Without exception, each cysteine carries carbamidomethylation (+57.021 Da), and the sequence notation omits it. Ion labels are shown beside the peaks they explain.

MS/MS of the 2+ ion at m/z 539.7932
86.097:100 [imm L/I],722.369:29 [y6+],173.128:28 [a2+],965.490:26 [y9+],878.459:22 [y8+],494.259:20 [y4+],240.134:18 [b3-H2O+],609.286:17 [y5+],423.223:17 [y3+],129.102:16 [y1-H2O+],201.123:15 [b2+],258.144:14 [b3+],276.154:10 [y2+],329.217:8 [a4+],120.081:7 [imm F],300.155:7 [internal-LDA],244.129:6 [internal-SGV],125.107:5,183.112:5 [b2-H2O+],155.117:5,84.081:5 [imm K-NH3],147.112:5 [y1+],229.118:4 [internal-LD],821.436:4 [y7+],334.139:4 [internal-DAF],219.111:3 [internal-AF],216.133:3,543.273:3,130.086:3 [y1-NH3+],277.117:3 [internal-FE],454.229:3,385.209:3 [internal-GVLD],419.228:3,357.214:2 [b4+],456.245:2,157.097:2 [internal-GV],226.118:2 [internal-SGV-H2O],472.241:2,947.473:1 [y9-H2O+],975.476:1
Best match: LSGVLDAFEK [confident, 99%]
Modifications: none
Chemical formula: C49H79N11O16
Theoretical neutral mass: 1077.5706 Da
Bonds covered: 9 of 9
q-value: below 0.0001
Protein match: Oligomycin sensitivity conferral protein (MEDL_12134, A0A8S3QNZ0)
Position in protein: 117-126
Species: Mytilus edulis
Precursor neutral mass: 1077.572 Da

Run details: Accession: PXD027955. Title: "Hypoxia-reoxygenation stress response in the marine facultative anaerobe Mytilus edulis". The sample is from Mytilus edulis. Recorded for this sample: material: digestive gland mitochondria; extract: phosphoprotein enrichment; treatment: hypoxia-reoxygenation (10 min anoxia, 15 min reoxygenation). The digestion used trypsin. The spectra were recorded on Q Exactive.